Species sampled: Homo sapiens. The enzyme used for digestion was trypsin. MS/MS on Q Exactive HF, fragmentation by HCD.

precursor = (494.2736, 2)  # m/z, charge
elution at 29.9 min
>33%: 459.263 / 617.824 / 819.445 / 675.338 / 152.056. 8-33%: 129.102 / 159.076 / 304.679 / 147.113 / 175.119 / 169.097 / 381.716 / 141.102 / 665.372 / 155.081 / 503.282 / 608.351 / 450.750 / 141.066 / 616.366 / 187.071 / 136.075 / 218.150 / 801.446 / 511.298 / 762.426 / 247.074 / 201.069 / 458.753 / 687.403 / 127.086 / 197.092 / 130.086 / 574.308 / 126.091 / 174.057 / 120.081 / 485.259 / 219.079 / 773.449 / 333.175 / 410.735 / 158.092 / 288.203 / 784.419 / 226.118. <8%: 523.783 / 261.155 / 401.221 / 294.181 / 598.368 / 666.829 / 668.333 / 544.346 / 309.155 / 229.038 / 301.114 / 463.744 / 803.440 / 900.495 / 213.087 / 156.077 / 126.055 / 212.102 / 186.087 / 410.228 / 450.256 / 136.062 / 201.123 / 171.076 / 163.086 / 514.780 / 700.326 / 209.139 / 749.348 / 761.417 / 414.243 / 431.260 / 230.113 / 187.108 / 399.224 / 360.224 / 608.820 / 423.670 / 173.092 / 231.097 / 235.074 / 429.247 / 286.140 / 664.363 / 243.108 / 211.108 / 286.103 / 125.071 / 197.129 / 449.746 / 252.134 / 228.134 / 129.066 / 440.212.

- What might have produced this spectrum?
  APGPGPPPAAR, probability 0.99

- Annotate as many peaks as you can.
  819.445: y9, 304.679: y6^2, 175.119: y1, 169.097: b2, 381.716: y8^2, 141.102: a2, 665.372: y7, 608.351: y6, 511.298: y5, 762.426: y8, 458.753: y10^2, 158.092: y1-NH3, 226.118: b3, 309.155: internal PGPG, 212.102: internal GPG, 410.228: y9^2, 414.243: y4, 252.134: internal PGP

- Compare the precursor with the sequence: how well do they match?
  Error +2.9 ppm vs. calculated m/z 494.2722.

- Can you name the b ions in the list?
  b2 and b3.